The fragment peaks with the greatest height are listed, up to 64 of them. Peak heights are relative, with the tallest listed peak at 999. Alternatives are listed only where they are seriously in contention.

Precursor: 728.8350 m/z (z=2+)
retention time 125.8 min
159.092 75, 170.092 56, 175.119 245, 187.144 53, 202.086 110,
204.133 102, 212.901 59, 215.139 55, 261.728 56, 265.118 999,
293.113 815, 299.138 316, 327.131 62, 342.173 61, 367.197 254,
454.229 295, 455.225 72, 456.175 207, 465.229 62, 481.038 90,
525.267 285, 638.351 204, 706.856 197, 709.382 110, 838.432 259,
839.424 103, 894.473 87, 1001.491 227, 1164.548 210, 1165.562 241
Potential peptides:
#1 YEYYEALASYGK, 0.99
Elemental formula: C69H93N13O22
Theoretical neutral mass: 1455.6558 Da
Precursor mass error: -0.3 ppm
Matched intensity: 73%
Backbone bonds with an ion: 9 of 11
Organism: Pseudomonas aeruginosa
Measured neutral mass: 1455.655 Da
Order taken from the database: Y1-E2, G11-K12
Ion assignments: y2 at 204.133, a2 at 265.118, b2 at 293.113, int(YY-CO) at 299.138, int(YY) at 327.131, y3 at 367.197, y4 at 454.229, b3 at 456.175, y5 at 525.267, y6 at 638.351, y7 at 709.382, y8 at 838.432, y9 at 1001.491, y10 at 1164.548

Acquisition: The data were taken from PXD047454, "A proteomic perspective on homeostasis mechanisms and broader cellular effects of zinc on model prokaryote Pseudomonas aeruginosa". The sample derives from Pseudomonas aeruginosa PAO1. The sample: material: cells; medium: M9 minimal medium; time: 16 h (mid-log phase). The proteins were cleaved with trypsin. Measurements were performed with Q Exactive as the instrument.